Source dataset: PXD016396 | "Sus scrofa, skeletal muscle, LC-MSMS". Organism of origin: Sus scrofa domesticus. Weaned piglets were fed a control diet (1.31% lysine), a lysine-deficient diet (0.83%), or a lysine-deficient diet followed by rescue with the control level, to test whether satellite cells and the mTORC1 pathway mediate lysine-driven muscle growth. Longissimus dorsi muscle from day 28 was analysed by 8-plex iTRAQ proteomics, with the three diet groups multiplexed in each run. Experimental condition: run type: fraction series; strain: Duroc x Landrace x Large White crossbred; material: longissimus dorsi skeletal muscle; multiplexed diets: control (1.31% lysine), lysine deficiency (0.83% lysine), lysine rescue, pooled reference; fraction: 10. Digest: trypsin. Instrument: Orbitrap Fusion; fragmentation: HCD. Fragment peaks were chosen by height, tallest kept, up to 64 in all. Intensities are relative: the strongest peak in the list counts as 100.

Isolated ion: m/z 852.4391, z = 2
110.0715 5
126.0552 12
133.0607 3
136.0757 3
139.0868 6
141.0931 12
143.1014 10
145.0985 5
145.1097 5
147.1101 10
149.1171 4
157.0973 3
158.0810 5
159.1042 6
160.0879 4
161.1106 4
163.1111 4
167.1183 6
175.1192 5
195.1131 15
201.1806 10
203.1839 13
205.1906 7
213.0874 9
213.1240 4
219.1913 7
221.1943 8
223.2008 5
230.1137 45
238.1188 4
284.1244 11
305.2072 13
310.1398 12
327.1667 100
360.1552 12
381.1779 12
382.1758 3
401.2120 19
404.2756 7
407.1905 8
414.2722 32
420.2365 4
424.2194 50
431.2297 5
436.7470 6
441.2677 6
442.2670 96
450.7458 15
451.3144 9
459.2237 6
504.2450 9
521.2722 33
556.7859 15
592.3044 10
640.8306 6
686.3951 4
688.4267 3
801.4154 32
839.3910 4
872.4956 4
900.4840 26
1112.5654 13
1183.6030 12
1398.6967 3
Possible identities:
1. (+304.21)-HPFDVPDAPPPPN (0.99)
Modifications: an iTRAQ 8-plex tag on the N-terminus | Calculated monoisotopic mass: 1702.8622 Da | Neutral mass: 1702.864 Da
Peak identities: immonium H 110.0715; y1 133.0607; internal PP-CO 167.1183; internal PP 195.1131; y2-NH3 213.0874; y2 230.1137; internal PDA 284.1244; y3-NH3 310.1398; y3 327.1667; internal PFD 360.1552; internal PDAP 381.1779; y4-NH3 407.1905; a1 414.2722; y4 424.2194; b1 442.2670; internal PFDV 459.2237; y5-NH3 504.2450; y5 521.2722; b7++ 556.7859; y6 592.3044; b9++ 640.8306; b3 686.3951; b4 801.4154; a5 872.4956; b5 900.4840; b7 1112.5654; b8 1183.6030